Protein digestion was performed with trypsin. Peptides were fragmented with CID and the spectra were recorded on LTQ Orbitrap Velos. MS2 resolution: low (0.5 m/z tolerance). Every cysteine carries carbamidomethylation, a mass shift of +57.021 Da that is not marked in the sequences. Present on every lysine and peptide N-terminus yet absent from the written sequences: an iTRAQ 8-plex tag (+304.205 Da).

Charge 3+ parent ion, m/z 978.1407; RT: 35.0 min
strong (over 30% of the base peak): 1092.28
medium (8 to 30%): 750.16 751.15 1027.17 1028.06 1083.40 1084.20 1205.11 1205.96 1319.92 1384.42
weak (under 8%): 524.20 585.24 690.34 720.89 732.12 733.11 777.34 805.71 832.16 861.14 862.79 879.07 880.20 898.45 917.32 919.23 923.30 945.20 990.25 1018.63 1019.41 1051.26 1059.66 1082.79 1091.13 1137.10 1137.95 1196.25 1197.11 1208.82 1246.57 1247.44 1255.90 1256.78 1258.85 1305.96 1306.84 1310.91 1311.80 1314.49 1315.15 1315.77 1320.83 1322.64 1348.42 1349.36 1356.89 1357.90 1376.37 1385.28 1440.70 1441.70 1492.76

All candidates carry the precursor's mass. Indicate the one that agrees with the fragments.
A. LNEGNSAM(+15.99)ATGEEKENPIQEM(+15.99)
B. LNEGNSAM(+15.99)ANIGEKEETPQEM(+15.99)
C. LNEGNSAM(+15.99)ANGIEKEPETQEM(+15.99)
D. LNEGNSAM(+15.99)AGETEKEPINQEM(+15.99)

LNEGNSAM(+15.99)ANGIEKEPETQEM(+15.99), candidate C. How many b and y ions match? 11 for A, 21 for B, 24 for C and 11 for D.

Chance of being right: 99%
Fragment assignments:
m/z 524.20: y4
m/z 750.16: y6
m/z 751.15: y6 13C
m/z 805.71: y11^2
m/z 862.79: y12^2
m/z 898.45: y13^2
m/z 919.23: b6
m/z 1027.17: b14^2
m/z 1083.40: b15-NH3^2 or b15-H2O^2
m/z 1092.28: b15^2
m/z 1205.11: b17^2
m/z 1319.92: b19^2
m/z 1322.64: b10
m/z 1384.42: b20^2
m/z 1440.70: y9
m/z 1441.70: y9 13C
m/z 1492.76: b12